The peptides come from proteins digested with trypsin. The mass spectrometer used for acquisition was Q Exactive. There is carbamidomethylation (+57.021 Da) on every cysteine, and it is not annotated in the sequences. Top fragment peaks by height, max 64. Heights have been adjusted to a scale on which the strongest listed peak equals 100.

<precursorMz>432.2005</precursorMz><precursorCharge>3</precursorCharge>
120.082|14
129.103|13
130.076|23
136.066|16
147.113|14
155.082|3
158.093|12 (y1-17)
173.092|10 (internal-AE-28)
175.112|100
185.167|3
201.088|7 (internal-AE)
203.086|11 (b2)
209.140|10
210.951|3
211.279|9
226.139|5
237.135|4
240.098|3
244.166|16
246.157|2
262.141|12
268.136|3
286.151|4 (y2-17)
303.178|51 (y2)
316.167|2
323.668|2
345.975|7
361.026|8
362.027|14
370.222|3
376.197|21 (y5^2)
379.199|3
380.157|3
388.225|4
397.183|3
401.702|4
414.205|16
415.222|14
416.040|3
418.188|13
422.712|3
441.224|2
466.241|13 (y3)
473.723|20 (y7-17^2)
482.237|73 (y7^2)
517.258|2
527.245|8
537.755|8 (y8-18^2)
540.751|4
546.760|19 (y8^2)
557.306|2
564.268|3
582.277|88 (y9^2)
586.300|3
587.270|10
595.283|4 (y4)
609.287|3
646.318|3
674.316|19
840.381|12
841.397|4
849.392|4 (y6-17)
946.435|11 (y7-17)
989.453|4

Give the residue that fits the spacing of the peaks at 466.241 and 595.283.
The gap is 129.042, which matches glutamate (E), residue mass 129.043.

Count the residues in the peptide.
The peptide is 10 residues long.

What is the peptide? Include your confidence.
MAEPDREYQR, 99%

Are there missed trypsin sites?
Yes; the enzyme missed 1, after R6.